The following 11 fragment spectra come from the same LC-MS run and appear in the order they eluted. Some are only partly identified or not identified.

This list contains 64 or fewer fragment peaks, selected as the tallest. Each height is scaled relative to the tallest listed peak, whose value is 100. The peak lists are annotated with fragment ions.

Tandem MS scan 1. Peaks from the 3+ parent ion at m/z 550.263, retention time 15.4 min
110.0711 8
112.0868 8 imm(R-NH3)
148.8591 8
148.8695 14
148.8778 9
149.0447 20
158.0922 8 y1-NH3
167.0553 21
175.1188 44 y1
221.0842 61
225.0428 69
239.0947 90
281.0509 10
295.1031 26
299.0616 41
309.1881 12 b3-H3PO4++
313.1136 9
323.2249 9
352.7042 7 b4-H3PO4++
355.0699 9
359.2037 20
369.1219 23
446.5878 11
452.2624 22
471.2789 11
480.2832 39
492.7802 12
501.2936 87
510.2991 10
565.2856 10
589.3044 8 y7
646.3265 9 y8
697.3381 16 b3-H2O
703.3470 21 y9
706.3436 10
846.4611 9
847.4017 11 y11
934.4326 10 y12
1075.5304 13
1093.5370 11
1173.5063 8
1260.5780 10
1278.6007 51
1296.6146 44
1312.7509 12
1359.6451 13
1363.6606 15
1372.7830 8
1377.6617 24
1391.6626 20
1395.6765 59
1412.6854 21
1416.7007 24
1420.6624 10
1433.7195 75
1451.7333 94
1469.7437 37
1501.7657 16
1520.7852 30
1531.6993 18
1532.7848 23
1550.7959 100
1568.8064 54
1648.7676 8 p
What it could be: {"(+304.21)-RSS(+79.97)SGSGGGGATGAR": "60%", "(+304.21)-RS(+79.97)SSGSGGGGATGAR": "30%"}
Protein: CUE domain-containing protein 1 (Cuedc1, Q8R3V6); Residues: 7-21; Organism: Mus musculus

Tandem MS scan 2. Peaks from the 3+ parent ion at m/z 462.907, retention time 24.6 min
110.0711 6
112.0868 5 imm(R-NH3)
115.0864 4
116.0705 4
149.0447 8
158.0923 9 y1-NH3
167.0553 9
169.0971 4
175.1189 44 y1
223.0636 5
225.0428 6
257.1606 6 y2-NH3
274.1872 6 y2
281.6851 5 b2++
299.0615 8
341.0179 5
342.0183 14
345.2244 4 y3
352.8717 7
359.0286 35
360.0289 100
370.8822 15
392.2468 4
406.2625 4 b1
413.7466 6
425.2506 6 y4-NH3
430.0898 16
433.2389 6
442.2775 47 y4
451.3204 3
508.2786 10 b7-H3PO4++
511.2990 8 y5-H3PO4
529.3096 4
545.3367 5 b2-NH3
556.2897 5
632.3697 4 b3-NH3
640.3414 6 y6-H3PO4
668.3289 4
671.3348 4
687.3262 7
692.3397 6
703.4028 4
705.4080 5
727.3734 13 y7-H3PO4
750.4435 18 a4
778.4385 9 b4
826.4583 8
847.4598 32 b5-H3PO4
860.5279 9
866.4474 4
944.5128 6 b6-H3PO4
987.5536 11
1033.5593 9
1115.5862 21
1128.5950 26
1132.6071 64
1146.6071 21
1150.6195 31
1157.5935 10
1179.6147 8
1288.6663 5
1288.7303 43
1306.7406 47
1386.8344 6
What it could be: {"(+304.21)-TRSES(+79.97)PAVR": "98%"}
PTMs: a TMTpro tag on the N-terminus and phosphorylation on S5; Monoisotopic mass: 1385.6989 Da; Protein: DNA (cytosine-5)-methyltransferase 3B (Dnmt3b, O88509); Residues: 112-120; Organism: Mus musculus

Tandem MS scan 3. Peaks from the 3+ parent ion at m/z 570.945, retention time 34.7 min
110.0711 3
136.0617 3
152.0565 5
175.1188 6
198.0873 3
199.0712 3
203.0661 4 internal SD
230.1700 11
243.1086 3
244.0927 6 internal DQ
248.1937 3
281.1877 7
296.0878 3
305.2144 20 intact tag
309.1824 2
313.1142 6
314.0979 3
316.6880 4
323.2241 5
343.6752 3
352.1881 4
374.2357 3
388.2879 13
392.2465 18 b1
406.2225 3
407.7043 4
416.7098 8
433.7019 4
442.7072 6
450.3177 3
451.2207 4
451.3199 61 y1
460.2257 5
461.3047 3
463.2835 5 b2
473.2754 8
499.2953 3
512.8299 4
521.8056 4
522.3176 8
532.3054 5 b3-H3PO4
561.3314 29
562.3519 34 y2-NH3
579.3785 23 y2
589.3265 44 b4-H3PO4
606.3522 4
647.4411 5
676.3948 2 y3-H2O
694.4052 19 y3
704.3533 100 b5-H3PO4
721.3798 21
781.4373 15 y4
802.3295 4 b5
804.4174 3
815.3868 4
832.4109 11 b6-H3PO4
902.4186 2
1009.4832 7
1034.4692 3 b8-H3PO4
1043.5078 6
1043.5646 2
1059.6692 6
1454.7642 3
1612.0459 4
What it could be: {"(+304.21)-SAS(+79.97)GDQSDQK(+304.21)": "99%"}
PTMs: a TMTpro tag on the N-terminus, phosphorylation on S3 and a TMTpro tag on K10; Monoisotopic mass: 1709.8119 Da; Protein: Prolyl 4-hydroxylase subunit alpha-1 (P4ha1, Q60715); Residues: 261-270; Organism: Mus musculus

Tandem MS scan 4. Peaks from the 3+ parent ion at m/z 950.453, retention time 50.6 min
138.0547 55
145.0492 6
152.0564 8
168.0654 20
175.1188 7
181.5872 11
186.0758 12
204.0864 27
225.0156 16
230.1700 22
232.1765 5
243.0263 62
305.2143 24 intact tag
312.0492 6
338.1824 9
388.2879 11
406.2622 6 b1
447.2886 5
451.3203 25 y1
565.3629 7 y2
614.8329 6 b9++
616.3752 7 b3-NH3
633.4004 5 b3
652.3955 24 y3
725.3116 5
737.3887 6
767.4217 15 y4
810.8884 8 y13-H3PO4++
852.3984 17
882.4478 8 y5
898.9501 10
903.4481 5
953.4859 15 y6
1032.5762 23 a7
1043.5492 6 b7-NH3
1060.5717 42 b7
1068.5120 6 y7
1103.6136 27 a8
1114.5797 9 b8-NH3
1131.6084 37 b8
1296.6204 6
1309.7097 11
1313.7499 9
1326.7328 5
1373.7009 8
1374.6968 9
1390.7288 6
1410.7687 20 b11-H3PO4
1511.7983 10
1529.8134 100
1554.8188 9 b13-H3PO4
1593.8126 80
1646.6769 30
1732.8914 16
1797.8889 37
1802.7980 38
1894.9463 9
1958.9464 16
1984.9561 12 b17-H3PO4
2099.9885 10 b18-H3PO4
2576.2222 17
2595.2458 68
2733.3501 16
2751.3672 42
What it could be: {"(+304.21)-TARPNSEAPLS(+79.97)GSEDADDSNK(+304.21)": "65%", "(+304.21)-TARPNSEAPLSGS(+79.97)EDADDSNK(+304.21)": "35%"}
Protein: Eukaryotic translation initiation factor 5B (Eif5b, Q05D44); Residues: 127-147; Organism: Mus musculus

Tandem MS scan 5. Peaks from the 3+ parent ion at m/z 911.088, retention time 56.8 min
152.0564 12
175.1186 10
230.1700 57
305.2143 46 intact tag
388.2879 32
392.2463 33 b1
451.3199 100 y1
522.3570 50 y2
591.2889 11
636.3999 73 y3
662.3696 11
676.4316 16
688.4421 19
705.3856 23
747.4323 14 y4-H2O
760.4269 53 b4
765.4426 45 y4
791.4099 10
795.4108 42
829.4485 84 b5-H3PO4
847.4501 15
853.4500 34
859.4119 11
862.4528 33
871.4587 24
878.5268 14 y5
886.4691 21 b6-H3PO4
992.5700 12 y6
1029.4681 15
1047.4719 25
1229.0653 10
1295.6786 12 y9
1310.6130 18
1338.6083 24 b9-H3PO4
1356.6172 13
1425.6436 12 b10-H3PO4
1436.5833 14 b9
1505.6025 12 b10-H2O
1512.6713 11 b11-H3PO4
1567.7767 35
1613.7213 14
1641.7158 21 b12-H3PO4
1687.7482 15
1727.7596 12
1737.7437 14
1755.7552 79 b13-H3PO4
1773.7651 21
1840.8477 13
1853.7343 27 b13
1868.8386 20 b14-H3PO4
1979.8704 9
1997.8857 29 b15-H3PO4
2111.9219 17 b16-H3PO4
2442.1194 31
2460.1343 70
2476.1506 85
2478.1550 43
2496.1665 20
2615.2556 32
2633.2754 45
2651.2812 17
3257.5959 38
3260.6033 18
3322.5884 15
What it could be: {"(+304.21)-SPRDS(+79.97)GC(+57.02)YESSENLENAK(+304.21)": "40%", "(+304.21)-SPRDSGC(+57.02)YES(+79.97)SENLENAK(+304.21)": "35%", "(+304.21)-SPRDSGC(+57.02)YESS(+79.97)ENLENAK(+304.21)": "25%"}
Protein: SAM and SH3 domain-containing protein 1 (Sash1, P59808); Residues: 714-731; Organism: Mus musculus

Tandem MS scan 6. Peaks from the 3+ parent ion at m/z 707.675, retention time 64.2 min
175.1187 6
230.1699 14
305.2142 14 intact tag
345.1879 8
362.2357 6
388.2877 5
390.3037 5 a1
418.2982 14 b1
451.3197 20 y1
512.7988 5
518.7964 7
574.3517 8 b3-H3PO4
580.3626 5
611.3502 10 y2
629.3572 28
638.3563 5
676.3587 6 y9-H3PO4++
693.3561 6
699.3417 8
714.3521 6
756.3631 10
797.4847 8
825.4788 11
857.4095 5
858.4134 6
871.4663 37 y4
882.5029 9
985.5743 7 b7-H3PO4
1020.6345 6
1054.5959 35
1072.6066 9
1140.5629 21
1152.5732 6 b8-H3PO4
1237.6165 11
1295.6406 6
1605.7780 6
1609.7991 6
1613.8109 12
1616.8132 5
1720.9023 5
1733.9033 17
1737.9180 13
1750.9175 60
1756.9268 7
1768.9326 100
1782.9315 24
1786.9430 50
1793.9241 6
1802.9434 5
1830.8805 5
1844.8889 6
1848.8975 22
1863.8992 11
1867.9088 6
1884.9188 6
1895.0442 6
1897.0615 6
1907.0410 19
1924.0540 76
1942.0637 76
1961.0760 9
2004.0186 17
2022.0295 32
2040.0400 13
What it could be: {"(+304.21)-LSS(+79.97)TGPRS(+79.97)PYC(+57.02)K(+304.21)": "60%", "(+304.21)-LS(+79.97)STGPRS(+79.97)PYC(+57.02)K(+304.21)": "25%"}
Protein: ATPase family AAA domain-containing protein 2 (Atad2, G3X963); Residues: 315-326; Organism: Mus musculus

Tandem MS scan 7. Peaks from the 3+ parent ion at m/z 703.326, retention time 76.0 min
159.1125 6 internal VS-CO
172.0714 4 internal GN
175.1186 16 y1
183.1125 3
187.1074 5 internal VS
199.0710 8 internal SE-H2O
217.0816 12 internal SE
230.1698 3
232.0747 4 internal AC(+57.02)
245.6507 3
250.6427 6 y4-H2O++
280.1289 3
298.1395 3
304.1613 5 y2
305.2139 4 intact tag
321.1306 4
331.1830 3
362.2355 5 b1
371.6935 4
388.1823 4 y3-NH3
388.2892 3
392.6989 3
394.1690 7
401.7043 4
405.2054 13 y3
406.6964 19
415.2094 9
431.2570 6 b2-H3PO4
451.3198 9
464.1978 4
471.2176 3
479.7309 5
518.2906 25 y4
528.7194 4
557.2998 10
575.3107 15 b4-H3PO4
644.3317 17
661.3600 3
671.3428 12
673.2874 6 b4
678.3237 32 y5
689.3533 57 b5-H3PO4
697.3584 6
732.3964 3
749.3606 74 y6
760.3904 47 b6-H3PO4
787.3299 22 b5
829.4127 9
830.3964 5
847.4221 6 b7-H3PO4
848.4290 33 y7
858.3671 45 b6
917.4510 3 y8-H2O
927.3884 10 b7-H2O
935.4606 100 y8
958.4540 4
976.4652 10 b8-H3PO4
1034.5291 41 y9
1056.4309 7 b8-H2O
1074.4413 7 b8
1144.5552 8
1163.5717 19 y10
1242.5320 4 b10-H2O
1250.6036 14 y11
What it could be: {"(+304.21)-GS(+79.97)SGNASEVSVAC(+57.02)LTER": "75%", "(+304.21)-GSS(+79.97)GNASEVSVAC(+57.02)LTER": "20%"}
Protein: Cytospin-A (Specc1l, Q2KN98); Residues: 384-400; Organism: Mus musculus

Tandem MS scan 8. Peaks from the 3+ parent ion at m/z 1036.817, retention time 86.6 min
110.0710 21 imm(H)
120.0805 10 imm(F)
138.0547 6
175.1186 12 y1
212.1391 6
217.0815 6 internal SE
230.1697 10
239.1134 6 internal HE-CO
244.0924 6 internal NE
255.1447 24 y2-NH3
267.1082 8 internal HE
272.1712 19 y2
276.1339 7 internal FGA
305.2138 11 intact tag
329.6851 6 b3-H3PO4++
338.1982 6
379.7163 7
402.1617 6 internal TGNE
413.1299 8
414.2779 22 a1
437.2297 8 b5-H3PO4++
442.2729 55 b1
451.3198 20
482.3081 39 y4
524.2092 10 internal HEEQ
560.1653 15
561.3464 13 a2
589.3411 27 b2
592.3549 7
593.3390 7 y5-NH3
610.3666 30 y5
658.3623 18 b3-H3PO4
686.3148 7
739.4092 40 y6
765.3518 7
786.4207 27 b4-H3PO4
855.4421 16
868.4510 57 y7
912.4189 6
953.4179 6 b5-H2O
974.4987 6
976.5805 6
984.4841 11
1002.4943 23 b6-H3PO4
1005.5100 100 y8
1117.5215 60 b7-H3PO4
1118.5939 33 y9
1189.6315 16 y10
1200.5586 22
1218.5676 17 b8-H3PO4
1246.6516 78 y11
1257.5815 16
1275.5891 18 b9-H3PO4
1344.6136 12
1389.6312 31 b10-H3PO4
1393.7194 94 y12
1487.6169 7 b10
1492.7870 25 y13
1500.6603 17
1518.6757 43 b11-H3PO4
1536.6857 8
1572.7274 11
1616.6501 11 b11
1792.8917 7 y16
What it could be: {"(+304.21)-HFS(+79.97)QSEDTGNEVFGALHEEQPLPR": "95%"}
PTMs: a TMTpro tag on the N-terminus and phosphorylation on S3; Monoisotopic mass: 3107.4310 Da; Protein: Ral GTPase-activating protein subunit alpha-1 (Ralgapa1, Q6GYP7); Residues: 770-793; Organism: Mus musculus

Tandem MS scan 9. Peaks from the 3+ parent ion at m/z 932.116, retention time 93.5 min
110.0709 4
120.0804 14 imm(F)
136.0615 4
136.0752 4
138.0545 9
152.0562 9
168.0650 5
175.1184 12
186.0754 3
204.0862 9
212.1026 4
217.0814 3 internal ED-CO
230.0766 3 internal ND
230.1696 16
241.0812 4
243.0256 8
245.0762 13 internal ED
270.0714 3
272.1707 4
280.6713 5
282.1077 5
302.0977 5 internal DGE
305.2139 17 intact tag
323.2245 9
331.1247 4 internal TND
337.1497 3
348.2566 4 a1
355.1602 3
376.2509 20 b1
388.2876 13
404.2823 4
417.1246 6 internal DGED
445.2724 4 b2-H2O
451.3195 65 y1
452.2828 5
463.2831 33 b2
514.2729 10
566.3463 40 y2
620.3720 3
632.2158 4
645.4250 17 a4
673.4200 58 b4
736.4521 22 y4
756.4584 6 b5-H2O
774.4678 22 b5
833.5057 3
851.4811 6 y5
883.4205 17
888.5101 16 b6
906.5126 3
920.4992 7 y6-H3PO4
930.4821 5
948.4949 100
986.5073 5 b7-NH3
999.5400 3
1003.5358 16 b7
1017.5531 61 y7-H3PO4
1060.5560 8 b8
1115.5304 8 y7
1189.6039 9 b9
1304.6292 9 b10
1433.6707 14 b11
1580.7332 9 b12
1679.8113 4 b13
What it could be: {"(+304.21)-ASPITNDGEDEFVPS(+79.97)DGLDK(+304.21)": "99%"}
PTMs: a TMTpro tag on the N-terminus, phosphorylation on S15 and a TMTpro tag on K20; Monoisotopic mass: 2793.3243 Da; Protein: DNA topoisomerase 2-beta (Top2b, Q64511); Residues: 1386-1405; Organism: Mus musculus

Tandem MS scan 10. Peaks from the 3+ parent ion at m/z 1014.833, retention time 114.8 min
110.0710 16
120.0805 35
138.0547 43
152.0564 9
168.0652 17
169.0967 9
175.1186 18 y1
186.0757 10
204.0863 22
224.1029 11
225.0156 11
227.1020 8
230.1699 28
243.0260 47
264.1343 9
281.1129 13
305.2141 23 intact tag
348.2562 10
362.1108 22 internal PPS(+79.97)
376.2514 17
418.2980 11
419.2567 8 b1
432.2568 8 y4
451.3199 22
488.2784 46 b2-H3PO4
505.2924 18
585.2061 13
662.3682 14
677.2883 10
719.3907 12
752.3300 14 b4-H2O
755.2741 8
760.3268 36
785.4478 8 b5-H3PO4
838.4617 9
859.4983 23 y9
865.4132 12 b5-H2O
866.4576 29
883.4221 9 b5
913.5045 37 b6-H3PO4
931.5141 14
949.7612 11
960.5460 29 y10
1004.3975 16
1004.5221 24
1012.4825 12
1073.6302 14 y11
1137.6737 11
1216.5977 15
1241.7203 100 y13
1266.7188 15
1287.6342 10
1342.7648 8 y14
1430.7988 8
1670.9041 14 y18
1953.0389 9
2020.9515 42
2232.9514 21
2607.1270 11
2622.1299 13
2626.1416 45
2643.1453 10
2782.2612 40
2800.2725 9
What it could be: {"(+304.21)-NS(+79.97)PSLQPPS(+79.97)PGSSTPALTSGGILGLSR": "85%"}
PTMs: a TMTpro tag on the N-terminus, phosphorylation on S2 and phosphorylation on S9; Monoisotopic mass: 3041.4797 Da; Protein: Rho guanine nucleotide exchange factor 40 (Arhgef40, Q3UPH7); Residues: 1477-1503; Organism: Mus musculus

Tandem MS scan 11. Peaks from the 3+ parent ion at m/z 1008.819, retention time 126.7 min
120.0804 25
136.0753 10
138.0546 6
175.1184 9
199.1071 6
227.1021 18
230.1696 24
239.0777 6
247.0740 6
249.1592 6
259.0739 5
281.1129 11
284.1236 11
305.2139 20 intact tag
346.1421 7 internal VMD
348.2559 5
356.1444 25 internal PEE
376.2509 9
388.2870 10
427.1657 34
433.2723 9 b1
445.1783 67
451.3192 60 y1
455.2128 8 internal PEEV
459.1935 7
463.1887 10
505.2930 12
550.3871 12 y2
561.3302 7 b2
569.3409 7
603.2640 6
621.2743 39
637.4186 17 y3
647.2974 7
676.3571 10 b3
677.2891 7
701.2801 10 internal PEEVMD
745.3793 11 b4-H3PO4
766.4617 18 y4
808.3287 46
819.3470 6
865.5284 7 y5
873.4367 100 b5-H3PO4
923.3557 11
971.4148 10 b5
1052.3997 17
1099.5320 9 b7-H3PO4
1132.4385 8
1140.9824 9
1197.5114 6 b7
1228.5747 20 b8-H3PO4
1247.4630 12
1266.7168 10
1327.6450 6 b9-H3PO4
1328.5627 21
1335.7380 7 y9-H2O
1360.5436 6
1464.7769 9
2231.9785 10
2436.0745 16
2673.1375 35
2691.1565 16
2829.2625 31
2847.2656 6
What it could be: {"(+304.21)-QQDS(+79.97)QPEEVMDVLEM(+15.99)VESVK(+304.21)": "75%", "(+304.21)-QQDS(+79.97)QPEEVM(+15.99)DVLEMVESVK(+304.21)": "25%"}
Protein: Pinin (Pnn, O35691); Residues: 377-396; Organism: Mus musculus

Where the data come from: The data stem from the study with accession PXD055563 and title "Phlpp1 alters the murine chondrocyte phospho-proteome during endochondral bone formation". The sample was taken from Mus musculus. Proteins were proteolysed with trypsin. Tandem mass spectra were obtained on Orbitrap Fusion Lumos.